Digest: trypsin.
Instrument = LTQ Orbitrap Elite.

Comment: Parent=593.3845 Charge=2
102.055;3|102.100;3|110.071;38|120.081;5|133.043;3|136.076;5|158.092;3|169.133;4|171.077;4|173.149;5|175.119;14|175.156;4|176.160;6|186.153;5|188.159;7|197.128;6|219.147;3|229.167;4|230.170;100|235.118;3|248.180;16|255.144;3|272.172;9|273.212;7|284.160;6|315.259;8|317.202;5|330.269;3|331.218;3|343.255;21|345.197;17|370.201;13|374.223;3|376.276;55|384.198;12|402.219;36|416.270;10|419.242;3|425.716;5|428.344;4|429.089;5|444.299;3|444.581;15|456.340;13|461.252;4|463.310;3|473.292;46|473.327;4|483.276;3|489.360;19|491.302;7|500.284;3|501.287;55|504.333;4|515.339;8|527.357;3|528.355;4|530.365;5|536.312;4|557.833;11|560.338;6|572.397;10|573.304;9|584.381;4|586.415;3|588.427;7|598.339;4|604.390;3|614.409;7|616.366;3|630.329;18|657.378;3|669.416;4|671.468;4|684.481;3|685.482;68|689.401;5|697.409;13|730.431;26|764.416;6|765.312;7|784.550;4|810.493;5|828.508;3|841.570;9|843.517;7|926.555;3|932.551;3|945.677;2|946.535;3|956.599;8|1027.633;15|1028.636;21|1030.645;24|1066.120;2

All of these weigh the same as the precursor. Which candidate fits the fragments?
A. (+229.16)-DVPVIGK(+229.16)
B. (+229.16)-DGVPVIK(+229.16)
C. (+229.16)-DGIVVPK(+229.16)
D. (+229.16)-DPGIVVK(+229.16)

(+229.16)-DGVPVIK(+229.16), choice B.

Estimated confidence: 99%
Annotated peaks: 230.170 tag ion | 685.482 y_4 | 501.287 b_3 | 376.276 y_1 | 473.292 a_3 | 402.219 b_2 | 489.360 y_2 | 345.197 b_1 | 697.409 b_5 | 841.570 y_6 | 588.427 y_3 | 810.493 b_6 | 317.202 a_1 | 669.416 a_5 | 784.550 y_5 | 598.339 b_4 | 584.381 parent-H2O(2+) | 374.223 a_2 | 483.276 b_3-H2O